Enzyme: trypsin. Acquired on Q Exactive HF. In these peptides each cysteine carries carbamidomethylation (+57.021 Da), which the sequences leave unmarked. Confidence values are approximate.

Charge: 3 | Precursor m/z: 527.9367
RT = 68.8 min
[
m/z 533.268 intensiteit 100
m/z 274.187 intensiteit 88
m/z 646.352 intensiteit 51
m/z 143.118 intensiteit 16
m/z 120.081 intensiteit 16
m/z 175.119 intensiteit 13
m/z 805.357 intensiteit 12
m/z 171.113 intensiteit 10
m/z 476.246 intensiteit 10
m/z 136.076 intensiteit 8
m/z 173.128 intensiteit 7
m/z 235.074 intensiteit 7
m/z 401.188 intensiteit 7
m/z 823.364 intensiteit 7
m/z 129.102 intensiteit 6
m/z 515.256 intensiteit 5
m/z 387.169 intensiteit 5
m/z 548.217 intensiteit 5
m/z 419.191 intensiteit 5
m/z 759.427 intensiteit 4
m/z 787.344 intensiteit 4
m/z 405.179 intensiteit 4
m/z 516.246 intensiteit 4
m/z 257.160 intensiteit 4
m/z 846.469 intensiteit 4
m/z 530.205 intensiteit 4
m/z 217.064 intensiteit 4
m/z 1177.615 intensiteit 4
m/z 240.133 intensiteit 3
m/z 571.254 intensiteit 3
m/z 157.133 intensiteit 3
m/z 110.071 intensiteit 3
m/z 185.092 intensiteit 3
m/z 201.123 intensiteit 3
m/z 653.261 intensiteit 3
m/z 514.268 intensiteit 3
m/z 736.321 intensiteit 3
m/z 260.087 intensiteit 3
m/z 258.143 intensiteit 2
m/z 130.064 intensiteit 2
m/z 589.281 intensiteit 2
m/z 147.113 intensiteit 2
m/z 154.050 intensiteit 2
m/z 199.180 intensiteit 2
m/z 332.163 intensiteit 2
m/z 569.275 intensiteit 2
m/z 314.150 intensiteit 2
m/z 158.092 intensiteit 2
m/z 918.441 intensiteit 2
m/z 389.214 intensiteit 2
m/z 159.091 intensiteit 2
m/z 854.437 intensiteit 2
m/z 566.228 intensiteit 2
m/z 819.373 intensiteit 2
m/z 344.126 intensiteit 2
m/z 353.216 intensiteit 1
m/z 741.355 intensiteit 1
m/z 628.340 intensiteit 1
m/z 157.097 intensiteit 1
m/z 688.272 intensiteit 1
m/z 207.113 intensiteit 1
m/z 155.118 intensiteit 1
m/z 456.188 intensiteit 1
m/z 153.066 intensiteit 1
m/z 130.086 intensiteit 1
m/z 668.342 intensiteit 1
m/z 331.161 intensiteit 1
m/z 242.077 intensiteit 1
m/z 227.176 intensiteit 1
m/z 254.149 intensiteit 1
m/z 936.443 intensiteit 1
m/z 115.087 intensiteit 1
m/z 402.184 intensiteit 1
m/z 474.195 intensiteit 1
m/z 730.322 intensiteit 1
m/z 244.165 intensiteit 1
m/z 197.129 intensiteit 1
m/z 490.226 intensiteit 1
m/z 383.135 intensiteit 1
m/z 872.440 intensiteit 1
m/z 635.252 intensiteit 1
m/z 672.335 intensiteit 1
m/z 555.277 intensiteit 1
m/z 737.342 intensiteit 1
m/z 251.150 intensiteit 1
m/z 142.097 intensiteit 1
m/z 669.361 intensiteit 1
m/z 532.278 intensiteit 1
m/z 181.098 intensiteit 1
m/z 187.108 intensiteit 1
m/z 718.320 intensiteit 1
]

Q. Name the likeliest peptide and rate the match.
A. AVSM[Oxidation]PSFSILGSDVR
Certainty: almost certain
Lower-ranked matches: -

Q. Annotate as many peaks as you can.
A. y1 (175.119), y2 (274.187), y3 (389.214), y4 (476.246), y5 (533.268), y6 (646.352), y8 (846.469), y11 (1177.615), b2 (171.113), b3 (258.143), b4 (405.179), b8 (823.364), b9 (936.443), y1-NH3 (158.092), y2-NH3 (257.160), y5-H2O (515.256), y5-NH3 (516.246), y6-H2O (628.340), y10-NH3(2+) (532.278), b3-H2O (240.133), b4-H2O (387.169), b6-H2O (571.254), b7-CH4SO (672.335), b7-H2O (718.320), b8-H2O (805.357), b9-H2O (918.441), a2 (143.118), int(PS-CO) (157.097), int(SI-CO) (173.128), int(PS) (185.092), int(VS) (187.108), int(IL-CO) (199.180), int(SI) (201.123), int(SM[Oxidation]-H2O) (217.064), int(IL) (227.176), int(SM[Oxidation]) (235.074), int(GSD-H2O) (242.077), int(GSD) (260.087), int(PSF-H2O) (314.150), int(PSF) (332.163), int(PSFS) (419.191), Imm-F (120.081)